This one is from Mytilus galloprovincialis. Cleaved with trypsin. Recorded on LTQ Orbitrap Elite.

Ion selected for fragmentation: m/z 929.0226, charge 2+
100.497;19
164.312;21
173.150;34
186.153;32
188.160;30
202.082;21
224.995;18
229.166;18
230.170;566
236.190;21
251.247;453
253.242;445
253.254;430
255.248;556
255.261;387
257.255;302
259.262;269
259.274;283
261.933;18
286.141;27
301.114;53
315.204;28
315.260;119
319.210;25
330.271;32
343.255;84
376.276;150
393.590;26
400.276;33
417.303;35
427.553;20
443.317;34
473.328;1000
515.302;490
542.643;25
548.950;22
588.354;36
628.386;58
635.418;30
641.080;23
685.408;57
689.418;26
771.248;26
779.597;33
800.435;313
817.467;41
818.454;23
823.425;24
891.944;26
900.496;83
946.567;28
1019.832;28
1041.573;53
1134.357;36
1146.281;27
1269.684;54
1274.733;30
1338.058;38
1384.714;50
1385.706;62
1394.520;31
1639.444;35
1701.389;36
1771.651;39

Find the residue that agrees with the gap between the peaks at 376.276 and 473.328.
Gap of 97.052 observed, consistent with residue mass 97.053 for proline (P).

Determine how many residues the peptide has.
Number of residues: 13.

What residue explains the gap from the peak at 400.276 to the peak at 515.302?
The gap equals 115.026 and corresponds to aspartate (D), which has a residue mass of 115.027.

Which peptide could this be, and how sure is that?
[+229.1629]-LGDIGDQILDDPK[+229.1629] (99%)

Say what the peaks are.
230.170 = cleaved tag | 286.141 = internal GDI | 301.114 = internal GDQ | 315.260 = a1 | 343.255 = b1 | 376.276 = y1 | 400.276 = b2 | 473.328 = y2 | 515.302 = b3 | 588.354 = y3 | 628.386 = b4 | 685.408 = b5 | 800.435 = b6 | 1041.573 = b8 | 1269.684 = b10 | 1384.714 = b11 | 1385.706 = b11 iso1

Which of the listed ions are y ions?
y1, y2 and y3.

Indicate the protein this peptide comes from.
Contactin associated protein-like 2 (MGAL_10B056265, A0A8B6CA87), residues 213 to 225.

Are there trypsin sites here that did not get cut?
Missed sites: 0.